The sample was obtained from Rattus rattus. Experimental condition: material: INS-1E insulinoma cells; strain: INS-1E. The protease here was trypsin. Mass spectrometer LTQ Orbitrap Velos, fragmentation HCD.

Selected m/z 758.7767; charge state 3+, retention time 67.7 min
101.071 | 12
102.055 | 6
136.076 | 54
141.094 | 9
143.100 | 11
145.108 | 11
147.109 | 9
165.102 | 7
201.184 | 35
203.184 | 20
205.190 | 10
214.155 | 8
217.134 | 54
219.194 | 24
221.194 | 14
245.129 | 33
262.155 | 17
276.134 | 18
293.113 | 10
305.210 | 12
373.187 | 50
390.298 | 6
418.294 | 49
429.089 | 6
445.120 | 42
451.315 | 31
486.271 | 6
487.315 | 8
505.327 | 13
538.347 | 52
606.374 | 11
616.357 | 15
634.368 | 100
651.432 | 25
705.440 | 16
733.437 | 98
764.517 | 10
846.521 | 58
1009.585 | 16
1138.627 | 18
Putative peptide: [+304.2054]-LSEVIYEPFQLLSK[+304.2054]
Estimated probability: 99%
Molecular formula: C93[13C]14H172N22[15N]2O29
Error: -2.2 ppm
Explained intensity: 78%
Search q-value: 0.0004
Measured neutral mass: 2273.308 Da
Order not fixed by the main ion series: P8-Q10
Explained peaks:
101.071 | 12 [immonium Q]
102.055 | 6 [immonium E]
136.076 | 54 [immonium Y]
141.094 | 9 [n/a]
143.100 | 11 [n/a]
145.108 | 11 [n/a]
147.109 | 9 [n/a]
165.102 | 7 [n/a]
201.184 | 35 [n/a]
203.184 | 20 [n/a]
205.190 | 10 [n/a]
214.155 | 8 [n/a]
217.134 | 54 [internal PF-CO]
219.194 | 24 [n/a]
221.194 | 14 [n/a]
245.129 | 33 [internal PF]
262.155 | 17 [n/a]
276.134 | 18 [internal FQ]
293.113 | 10 [internal YE]
305.210 | 12 [whole tag]
373.187 | 50 [internal PFQ]
390.298 | 6 [a1]
418.294 | 49 [b1]
429.089 | 6 [n/a]
445.120 | 42 [n/a]
451.315 | 31 [y1]
486.271 | 6 [internal PFQL]
487.315 | 8 [b2-H2O]
505.327 | 13 [b2]
538.347 | 52 [y2]
606.374 | 11 [a3]
616.357 | 15 [b3-H2O]
634.368 | 100 [b3]
651.432 | 25 [y3]
705.440 | 16 [a4]
733.437 | 98 [b4]
764.517 | 10 [y4]
846.521 | 58 [b5]
1009.585 | 16 [b6]
1138.627 | 18 [b7]